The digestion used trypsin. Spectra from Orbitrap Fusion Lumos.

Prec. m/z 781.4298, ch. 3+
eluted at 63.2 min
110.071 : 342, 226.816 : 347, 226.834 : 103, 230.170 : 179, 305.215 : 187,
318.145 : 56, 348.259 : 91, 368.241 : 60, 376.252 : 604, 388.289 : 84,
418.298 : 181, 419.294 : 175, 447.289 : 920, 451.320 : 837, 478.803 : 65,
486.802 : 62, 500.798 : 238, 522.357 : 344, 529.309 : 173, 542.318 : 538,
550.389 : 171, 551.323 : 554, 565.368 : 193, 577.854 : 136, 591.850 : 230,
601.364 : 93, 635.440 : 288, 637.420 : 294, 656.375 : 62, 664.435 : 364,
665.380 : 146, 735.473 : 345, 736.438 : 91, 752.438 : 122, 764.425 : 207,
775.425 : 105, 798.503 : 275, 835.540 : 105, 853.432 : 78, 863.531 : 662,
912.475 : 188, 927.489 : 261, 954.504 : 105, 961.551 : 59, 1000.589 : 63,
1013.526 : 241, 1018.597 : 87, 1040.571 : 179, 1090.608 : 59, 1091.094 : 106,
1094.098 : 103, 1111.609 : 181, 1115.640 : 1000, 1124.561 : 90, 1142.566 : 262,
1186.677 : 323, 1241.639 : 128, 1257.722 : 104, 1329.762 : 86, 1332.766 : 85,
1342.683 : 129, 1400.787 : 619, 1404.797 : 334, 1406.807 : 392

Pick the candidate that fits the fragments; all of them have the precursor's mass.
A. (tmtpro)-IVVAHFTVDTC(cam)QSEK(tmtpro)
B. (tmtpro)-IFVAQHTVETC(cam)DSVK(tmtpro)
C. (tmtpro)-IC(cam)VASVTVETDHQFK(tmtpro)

B, which is (tmtpro)-IFVAQHTVETC(cam)DSVK(tmtpro). b and y ions with a match: 2 for A, 18 for B and 2 for C.

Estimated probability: 0.99
What each peak is: 451.320 y1; 550.389 y2; 637.420 y3; 912.475 y5; 1013.526 y6; 1142.566 y7; 1241.639 y8; 1342.683 y9; 418.298 b1; 565.368 b2; 664.435 b3; 735.473 b4; 863.531 b5; 1000.589 b6; 500.798 b6^2; 551.323 b7^2; 665.380 b9^2; 853.432 b12^2; 1124.561 y7-H2O; 542.318 b7-H2O^2; 591.850 b8-H2O^2; 656.375 b9-H2O^2; 835.540 a5; 775.425 parent-H2O^3; 110.071 imm(H); 305.215 cleaved tag
Another precursor seems to contribute: (tmtpro)-AAPGYYLAK(tmtpro) (2+), giving 447.289 b2; 522.357 y2; 601.364 b4; 635.440 y3; 764.425 b5; 798.503 y4; 927.489 b6; 1040.571 b7; 1111.609 b8; 1115.640 y7; 1186.677 y8